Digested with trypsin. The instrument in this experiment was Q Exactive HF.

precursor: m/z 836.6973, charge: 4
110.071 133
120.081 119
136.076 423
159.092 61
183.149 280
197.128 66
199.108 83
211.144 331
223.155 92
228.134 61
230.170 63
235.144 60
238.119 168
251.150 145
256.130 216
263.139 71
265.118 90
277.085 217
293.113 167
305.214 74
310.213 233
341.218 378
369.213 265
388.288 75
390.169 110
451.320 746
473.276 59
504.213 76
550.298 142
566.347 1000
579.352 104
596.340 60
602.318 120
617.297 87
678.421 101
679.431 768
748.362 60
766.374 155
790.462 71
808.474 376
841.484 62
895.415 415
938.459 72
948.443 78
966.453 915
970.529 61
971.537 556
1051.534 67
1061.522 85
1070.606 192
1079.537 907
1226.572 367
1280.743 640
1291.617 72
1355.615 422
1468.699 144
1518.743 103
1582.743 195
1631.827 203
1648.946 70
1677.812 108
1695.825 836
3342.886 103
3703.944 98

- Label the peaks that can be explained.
  451.320 (y1 +K(+304.21)) | 566.347 (y2 +D) | 679.431 (y3 +L) | 808.474 (y4 +E) | 971.537 (y5 +Y) | 1070.606 (y6 +V) | 1280.743 (y8 +PI) | 1648.946 (y12) | 251.150 (b2 +HL) | 550.298 (b5 +EGL) | 766.374 (b7 +SE) | 895.415 (b8 +E) | 966.453 (b9 +A) | 1079.537 (b10 +I) | 1226.572 (b11 +M(+15.99)) | 1355.615 (b12 +E) | 1468.699 (b13 +L) | 1582.743 (b14 +N) | 1695.825 (b15 +L) | 790.462 (y4-18) | 748.362 (b7-18) | 948.443 (b9-18) | 1061.522 (b10-18) | 1291.617 (b12-64) | 1518.743 (b14-64) | 1631.827 (b15-64) | 1677.812 (b15-18) | 938.459 (b17-18^2+) | 223.155 (a2) | 183.149 (int LP-28) | 199.108 (int PT) | 211.144 (int LP) | 228.134 (int LN) | 235.144 (int VY-28) | 238.119 (int PTG-18) | 256.130 (int PTG) | 263.139 (int VY) | 265.118 (int YE-28) | 277.085 (int M(+15.99)E) | 293.113 (int YE) | 310.213 (int PIV) | 341.218 (int LNL) | 369.213 (int LPTG) | 390.169 (int IM(+15.99)E) | 473.276 (int PIVY) | 504.213 (int M(+15.99)ELN) | 579.352 (int PTGIPI) | 602.318 (int PIVYE) | 110.071 (immonium H) | 136.076 (immonium Y) | 305.214 (tag ion)

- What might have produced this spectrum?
  HLEGLSEEAIM(+15.99)ELNLPTGIPIVYELDK(+304.21)
Match confidence: confident, 99%

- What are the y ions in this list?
  y1, y2, y3, y4, y5, y6, y8 and y12.

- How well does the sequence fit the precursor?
  The calculated m/z is 836.6971, so the error is +0.2 ppm.